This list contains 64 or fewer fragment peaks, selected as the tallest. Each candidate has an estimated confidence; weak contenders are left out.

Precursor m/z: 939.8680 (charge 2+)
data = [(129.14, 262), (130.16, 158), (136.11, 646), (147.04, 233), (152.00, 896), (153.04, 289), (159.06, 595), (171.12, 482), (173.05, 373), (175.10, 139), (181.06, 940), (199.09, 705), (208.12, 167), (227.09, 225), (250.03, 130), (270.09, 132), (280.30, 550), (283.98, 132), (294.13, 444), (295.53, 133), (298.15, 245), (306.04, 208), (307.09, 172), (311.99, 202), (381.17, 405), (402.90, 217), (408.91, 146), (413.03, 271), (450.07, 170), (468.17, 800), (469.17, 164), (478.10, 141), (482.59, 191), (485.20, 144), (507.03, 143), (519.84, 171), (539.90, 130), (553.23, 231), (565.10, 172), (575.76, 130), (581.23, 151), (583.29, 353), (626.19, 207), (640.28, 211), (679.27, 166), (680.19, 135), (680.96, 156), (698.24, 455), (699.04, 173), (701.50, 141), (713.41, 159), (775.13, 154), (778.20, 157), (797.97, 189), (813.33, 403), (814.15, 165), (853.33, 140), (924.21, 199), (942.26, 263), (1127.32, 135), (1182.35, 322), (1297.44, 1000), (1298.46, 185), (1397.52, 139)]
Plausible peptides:
#1 SVPTVDS[+79.9663]GNEDDDSSFK: 45%
#2 SVPT[+79.9663]VDSGNEDDDSSFK: 35%
#3 S[+79.9663]VPTVDSGNEDDDSSFK: 15%
The doubt is over which residue is modified.
Protein match: Eukaryotic translation initiation factor 5B (Eif5b, Q05D44) | Residues: 209-225
Peak annotations, assuming the first: 129.14 [y1-H2O], 147.04 [y1], 159.06 [a2], 283.98 [b3], 294.13 [y2], 381.17 [y3], 468.17 [y4], 469.17 [y4 13C], 519.84 [y9-H2O^2+], 581.23 [b6-H2O], 583.29 [y5], 698.24 [y6], 699.04 [y6 13C], 813.33 [y7], 814.15 [y7 13C], 942.26 [y8], 1182.35 [y11-H3PO4], 1297.44 [y12-H3PO4], 1298.46 [y12-H3PO4 13C]

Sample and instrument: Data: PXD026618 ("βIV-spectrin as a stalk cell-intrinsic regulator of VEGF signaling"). In terms of species, the sample is from Mus musculus. Experimental condition: material: endothelial cells; extract: phosphopeptide enrichment, TiO2. Which instrument? Orbitrap Fusion Lumos. Fragment masses are of low resolution, good to about 0.5 m/z.